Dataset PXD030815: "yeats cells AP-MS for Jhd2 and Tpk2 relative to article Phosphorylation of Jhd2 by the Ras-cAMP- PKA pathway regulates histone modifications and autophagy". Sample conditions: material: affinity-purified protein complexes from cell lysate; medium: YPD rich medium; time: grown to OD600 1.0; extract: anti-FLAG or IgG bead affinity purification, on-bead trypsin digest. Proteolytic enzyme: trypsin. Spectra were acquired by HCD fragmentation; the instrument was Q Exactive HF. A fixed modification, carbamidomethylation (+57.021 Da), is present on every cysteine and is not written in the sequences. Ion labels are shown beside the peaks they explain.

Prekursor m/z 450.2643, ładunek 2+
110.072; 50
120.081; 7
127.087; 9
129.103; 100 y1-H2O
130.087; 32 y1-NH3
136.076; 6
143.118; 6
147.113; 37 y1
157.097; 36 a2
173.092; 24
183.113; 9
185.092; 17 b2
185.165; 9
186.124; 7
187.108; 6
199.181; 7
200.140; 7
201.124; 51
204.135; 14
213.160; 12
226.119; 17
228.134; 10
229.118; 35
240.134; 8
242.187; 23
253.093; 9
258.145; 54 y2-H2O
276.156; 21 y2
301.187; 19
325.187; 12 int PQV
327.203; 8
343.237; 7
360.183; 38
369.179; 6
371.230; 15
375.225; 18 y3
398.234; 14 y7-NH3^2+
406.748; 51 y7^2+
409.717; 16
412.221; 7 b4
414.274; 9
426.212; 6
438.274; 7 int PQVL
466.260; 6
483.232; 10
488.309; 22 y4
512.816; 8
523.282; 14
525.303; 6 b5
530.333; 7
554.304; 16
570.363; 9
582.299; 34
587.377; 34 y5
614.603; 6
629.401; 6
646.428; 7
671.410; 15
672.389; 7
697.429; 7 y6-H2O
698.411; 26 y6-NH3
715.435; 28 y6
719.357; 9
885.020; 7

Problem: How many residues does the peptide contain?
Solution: It has 8 residues.

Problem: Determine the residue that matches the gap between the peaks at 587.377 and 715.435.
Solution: A residue mass of 128.059, that of glutamine (Q), matches the observed gap of 128.058.

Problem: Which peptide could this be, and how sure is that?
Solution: {"SPQVLVEK": "99%"}

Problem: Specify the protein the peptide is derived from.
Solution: Multifunctional protein URA2 (URA2, P07259), residues 628 to 635.

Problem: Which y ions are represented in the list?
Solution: y1, y2, y3, y4, y5, y6 and y7.